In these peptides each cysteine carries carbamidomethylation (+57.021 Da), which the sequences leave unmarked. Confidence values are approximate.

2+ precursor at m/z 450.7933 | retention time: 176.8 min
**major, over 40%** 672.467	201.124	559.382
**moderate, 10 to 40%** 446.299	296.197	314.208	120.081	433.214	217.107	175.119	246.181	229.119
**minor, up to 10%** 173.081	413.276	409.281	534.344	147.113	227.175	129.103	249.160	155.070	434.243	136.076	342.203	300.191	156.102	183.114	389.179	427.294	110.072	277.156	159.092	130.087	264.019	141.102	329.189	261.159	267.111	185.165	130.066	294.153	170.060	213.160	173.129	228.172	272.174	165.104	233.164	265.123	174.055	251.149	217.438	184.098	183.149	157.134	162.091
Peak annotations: 672.467 -> y6; 201.124 -> a2; 559.382 -> y5; 446.299 -> y4; 314.208 -> a3; 246.181 -> y2; 229.119 -> b2; 413.276 -> int. LSLV; 147.113 -> y1; 227.175 -> int. IL; 129.103 -> y1-H2O; 342.203 -> b3; 300.191 -> int. SLV; 427.294 -> int. ILLS; 130.087 -> y1-NH3; 185.165 -> int. LV-CO; 213.160 -> int. LV; 228.172 -> y2-H2O
Possible sequences:
  DILLSLVK: 99%
Modifications: none
Monoisotopic mass: 899.5692 Da
Explained intensity: 65%
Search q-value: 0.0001
Neutral mass: 899.572 Da
Stretches of unproven order: D1-I2, S5-L6

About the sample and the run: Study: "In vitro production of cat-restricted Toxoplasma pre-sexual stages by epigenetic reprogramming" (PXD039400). The study's record names Homo sapiens and Toxoplasma gondii RH. Conditions of this sample: strain: RH AP2XII-1 mAID / AP2XI-2 mAID; material: infected human foreskin fibroblast cells; genotype: AP2XII-1 and AP2XI-2 conditional double knockdown (auxin-inducible degron); treatment: indole-3-acetic acid (AP2 depletion); time: 48 h; medium: DMEM with 10% fetal bovine serum. Enzyme used for proteolysis: trypsin. These spectra were measured on Q Exactive HF.